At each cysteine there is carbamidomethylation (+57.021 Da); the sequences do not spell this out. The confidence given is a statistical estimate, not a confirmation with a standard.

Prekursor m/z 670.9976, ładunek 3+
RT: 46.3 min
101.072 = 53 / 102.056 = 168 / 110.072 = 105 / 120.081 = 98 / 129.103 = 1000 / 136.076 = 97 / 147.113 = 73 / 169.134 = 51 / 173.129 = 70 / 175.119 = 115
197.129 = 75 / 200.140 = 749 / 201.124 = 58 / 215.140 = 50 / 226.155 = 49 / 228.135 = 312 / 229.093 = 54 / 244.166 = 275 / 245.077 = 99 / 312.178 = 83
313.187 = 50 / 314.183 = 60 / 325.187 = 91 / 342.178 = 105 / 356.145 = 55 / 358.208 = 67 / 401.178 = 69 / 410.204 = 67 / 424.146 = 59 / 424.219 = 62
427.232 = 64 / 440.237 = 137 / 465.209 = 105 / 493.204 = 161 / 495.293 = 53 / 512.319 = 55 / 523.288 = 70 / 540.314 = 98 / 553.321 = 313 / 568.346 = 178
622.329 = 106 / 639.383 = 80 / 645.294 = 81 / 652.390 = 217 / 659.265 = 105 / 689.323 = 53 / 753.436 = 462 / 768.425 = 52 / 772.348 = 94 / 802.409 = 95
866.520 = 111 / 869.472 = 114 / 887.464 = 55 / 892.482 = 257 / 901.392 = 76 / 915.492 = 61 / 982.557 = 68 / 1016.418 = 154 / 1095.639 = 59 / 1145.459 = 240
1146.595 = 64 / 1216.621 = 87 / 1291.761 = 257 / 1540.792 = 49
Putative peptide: ERN(deam)EELEDELTVLQHR
Probability: 0.95
Modifications: deamidation on N3
Monoisotopic mass: 2009.9654 Da
Precursor error: +2.8 ppm
Bond coverage: 12 of 15
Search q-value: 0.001
From protein: Major antigen-like (LOC116302485, A0A6P8ILG1)
Position in protein: 2623-2638
Residues the ladder does not order: E1-N3
Matched peaks:
101.072 = 53 = imm. Q / 102.056 = 168 = a1 / 110.072 = 105 = imm. H / 120.081 = 98 = ? / 129.103 = 1000 = ? / 136.076 = 97 = ? / 147.113 = 73 = ? / 169.134 = 51 = ? / 173.129 = 70 = ? / 175.119 = 115 = y1
197.129 = 75 = ? / 200.140 = 749 = ? / 201.124 = 58 = ? / 215.140 = 50 = ? / 226.155 = 49 = ? / 228.135 = 312 = ? / 229.093 = 54 = ? / 244.166 = 275 = ? / 245.077 = 99 = ? / 312.178 = 83 = y2
313.187 = 50 = ? / 314.183 = 60 = ? / 325.187 = 91 = ? / 342.178 = 105 = ? / 356.145 = 55 = ? / 358.208 = 67 = ? / 401.178 = 69 = b3 / 410.204 = 67 = ? / 424.146 = 59 = ? / 424.219 = 62 = ?
427.232 = 64 = ? / 440.237 = 137 = y3 / 465.209 = 105 = ? / 493.204 = 161 = ? / 495.293 = 53 = ? / 512.319 = 55 = ? / 523.288 = 70 = ? / 540.314 = 98 = ? / 553.321 = 313 = y4 / 568.346 = 178 = ?
622.329 = 106 = ? / 639.383 = 80 = ? / 645.294 = 81 = ? / 652.390 = 217 = y5 / 659.265 = 105 = b5 / 689.323 = 53 = ? / 753.436 = 462 = y6 / 768.425 = 52 = ? / 772.348 = 94 = b6 / 802.409 = 95 = ?
866.520 = 111 = y7 / 869.472 = 114 = ? / 887.464 = 55 = ? / 892.482 = 257 = ? / 901.392 = 76 = b7 / 915.492 = 61 = ? / 982.557 = 68 = ? / 1016.418 = 154 = b8 / 1095.639 = 59 = ? / 1145.459 = 240 = b9
1146.595 = 64 = ? / 1216.621 = 87 = ? / 1291.761 = 257 = ? / 1540.792 = 49 = ?

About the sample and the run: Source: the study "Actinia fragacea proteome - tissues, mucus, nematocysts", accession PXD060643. The sample was prepared from Actinia fragacea. The sample: extract: SDT buffer protein extract, trypsin digest. The digestion used trypsin. MS instrument: Q Exactive HF | fragmentation: HCD.